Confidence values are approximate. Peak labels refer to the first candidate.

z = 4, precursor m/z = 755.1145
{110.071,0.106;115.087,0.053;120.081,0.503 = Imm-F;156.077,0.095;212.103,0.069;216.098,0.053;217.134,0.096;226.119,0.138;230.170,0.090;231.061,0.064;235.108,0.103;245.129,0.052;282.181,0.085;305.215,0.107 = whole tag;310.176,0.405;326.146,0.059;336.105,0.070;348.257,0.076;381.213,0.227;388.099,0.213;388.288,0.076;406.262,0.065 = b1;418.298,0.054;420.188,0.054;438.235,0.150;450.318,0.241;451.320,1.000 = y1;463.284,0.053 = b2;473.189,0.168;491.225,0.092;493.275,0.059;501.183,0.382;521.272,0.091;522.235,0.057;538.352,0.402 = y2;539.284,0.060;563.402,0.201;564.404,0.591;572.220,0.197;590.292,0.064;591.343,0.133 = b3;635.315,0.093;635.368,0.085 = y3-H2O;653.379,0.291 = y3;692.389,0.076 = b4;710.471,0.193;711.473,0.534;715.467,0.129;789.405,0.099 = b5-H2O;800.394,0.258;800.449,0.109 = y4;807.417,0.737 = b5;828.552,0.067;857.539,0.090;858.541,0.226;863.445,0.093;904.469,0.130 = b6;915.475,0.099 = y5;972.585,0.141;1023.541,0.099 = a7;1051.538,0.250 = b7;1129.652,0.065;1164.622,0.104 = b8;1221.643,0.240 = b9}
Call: [TMTpro]-TGQTDPFLGMMMGLGGGM[Oxidation]DFDSK[TMTpro] (long shot, 35%); or [TMTpro]-TGQTDPFLGMM[Oxidation]MGLGGGMDFDSK[TMTpro] (long shot, 20%); or [TMTpro]-TGQTDPFLGMMM[Oxidation]GLGGGMDFDSK[TMTpro] (long shot, 20%); or [TMTpro]-TGQTDPFLGM[Oxidation]MMGLGGGMDFDSK[TMTpro] (long shot, 20%)
The fragments leave the site open.
Protein: NAD-dependent protein deacetylase sirtuin-2 (Sirt2, Q5RJQ4)
Protein positions: 253-275

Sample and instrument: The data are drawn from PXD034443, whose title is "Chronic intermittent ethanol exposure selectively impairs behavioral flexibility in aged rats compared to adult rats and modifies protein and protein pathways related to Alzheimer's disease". Species: Rattus norvegicus. Sample details: material: hippocampus; time: aged (70 weeks old at start); tmt mix: ethanol gavage and water gavage rats; fraction: 10. The peptides result from digestion with trypsin. Instrument used: Q Exactive HF.